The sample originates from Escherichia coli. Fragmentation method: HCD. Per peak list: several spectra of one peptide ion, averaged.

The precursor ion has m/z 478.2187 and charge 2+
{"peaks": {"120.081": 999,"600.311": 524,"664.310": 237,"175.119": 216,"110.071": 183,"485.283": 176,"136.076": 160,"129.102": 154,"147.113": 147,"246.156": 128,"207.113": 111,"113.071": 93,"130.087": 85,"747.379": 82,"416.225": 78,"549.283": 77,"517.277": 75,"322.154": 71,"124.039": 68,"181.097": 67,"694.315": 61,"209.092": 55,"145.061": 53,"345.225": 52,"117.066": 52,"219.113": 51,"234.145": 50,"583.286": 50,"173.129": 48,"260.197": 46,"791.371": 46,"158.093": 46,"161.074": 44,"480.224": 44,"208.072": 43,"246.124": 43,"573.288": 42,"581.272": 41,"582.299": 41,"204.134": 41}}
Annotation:
175.12: y1
246.16: y2
345.23: y3
549.28: y5
664.31: y6
145.06: b2
158.09: y1-NH3
485.28: y5-CH4SO
600.31: y6-CH4SO
747.38: y7-CH4SO
117.07: a2
120.08: imm F
Call: GSFN(+0.98)GM(+15.99)VAR
Certainty: 0.99
Taxon: Escherichia coli